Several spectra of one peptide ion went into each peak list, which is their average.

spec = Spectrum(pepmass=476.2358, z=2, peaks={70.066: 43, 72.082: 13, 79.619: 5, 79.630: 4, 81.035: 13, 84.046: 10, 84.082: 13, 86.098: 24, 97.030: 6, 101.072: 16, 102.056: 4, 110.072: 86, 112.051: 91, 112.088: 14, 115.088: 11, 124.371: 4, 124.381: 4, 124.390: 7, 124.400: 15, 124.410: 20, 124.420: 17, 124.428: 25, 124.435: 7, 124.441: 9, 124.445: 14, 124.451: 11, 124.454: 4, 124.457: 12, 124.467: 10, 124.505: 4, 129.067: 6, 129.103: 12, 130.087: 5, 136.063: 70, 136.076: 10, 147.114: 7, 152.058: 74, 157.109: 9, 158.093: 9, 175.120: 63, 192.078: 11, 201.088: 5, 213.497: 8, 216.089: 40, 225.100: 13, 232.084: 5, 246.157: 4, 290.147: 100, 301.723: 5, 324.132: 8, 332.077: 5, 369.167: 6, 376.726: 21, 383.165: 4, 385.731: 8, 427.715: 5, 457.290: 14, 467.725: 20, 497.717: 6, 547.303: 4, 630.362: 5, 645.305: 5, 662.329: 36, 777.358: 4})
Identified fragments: 175.120 = y1 | 290.147 = y2 | 547.303 = b4 | 662.329 = b5 | 777.358 = b6 | 157.109 = y1-18 | 158.093 = y1-17 | 645.305 = b5-17 | 467.725 = p-17^2 | 72.082 = imm V | 84.046 = imm Q-17 | 101.072 = imm Q | 112.088 = imm R-17 | 136.076 = imm Y
Suggested sequence: RQYVDDR (confidence 98%)
Modifications: none; Molecular formula: C39H62N14O14; Monoisotopic mass: 950.4570 Da; Share of listed intensity explained: 28%; Taxon: Escherichia coli; Order not fixed by the main ion series: R1-V4

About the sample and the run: Sample organism: Escherichia coli. Precursors were fragmented using HCD.